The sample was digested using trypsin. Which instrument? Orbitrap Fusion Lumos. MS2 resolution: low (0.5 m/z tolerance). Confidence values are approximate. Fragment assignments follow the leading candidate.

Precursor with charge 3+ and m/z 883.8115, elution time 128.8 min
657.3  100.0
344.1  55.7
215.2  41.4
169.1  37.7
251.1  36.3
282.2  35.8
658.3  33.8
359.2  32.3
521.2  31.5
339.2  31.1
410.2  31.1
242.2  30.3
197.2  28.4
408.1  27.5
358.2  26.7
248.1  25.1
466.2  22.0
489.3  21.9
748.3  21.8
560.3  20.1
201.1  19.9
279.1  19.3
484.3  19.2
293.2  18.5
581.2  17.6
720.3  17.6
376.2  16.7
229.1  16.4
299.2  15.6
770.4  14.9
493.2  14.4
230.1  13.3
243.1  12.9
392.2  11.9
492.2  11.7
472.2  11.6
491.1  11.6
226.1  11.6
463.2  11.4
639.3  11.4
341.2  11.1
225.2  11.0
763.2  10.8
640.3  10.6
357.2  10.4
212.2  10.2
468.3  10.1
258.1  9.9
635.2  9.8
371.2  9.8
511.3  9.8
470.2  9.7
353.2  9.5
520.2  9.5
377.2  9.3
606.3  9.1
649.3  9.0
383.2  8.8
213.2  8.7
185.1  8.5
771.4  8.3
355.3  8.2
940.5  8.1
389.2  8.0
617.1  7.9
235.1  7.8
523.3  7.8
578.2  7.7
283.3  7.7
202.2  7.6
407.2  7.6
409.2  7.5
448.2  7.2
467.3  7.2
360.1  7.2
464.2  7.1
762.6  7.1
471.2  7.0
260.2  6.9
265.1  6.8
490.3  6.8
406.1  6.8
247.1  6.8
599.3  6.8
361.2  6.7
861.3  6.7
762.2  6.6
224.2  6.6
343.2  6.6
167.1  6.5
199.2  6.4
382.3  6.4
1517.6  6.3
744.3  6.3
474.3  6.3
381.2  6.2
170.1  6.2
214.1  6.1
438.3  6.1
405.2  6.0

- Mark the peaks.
  248.1 (y2+); 376.2 (y3+); 489.3 (y4+); 560.3 (y5+); 657.3 (y6+); 770.4 (y7+); 1517.6 (y14+); 371.2 (b3+); 484.3 (b4+); 599.3 (b5+); 358.2 (y3-H2O+); 359.2 (y3-NH3+); 472.2 (y4-NH3+); 639.3 (y6-H2O+); 225.2 (b2-H2O+); 353.2 (b3-H2O+); 466.2 (b4-H2O+); 744.3 (b6-H2O+); 215.2 (a2+); 343.2 (a3+); 581.2 (b5-H2O+ or y16-H2O+++); 940.5 (y9+ or b16++); 360.1 (y3-NH3+ isotope); 490.3 (y4+ isotope); 658.3 (y6+ isotope); 771.4 (y7+ isotope)

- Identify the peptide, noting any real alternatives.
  {"ELKLDYELKPMDFSGIIPALQTK": 0.99}

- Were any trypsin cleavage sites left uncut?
  After K3; 1 in total.